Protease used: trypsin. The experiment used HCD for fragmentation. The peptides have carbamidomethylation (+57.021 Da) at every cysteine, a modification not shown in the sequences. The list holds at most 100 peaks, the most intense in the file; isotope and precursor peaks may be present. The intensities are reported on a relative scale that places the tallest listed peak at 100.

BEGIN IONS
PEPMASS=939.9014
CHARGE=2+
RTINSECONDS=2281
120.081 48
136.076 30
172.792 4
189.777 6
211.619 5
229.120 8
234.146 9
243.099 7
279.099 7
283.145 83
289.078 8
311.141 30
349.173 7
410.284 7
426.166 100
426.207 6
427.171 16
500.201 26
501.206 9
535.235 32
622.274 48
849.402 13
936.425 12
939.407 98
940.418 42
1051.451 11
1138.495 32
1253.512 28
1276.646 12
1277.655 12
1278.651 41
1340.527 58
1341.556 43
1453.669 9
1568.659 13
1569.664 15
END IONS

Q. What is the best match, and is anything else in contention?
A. FYDLSDSDSNLSGEDSK (very strong)

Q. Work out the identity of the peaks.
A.
- 120.081: imm(F)
- 136.076: imm(Y)
- 229.120: int. DL
- 234.146: y2
- 279.099: int. YD
- 283.145: a2
- 311.141: b2
- 349.173: y3
- 426.166: b3
- 427.171: b3+i
- 535.235: y5
- 622.274: y6
- 849.402: y8
- 936.425: y9
- 1051.451: y10
- 1138.495: y11
- 1253.512: y12
- 1340.527: y13
- 1568.659: y15
- 1569.664: y15+i

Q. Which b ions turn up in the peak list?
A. b2 and b3.

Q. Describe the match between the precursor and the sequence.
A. That is an error of +4.2 ppm, since the calculated m/z is 939.8974.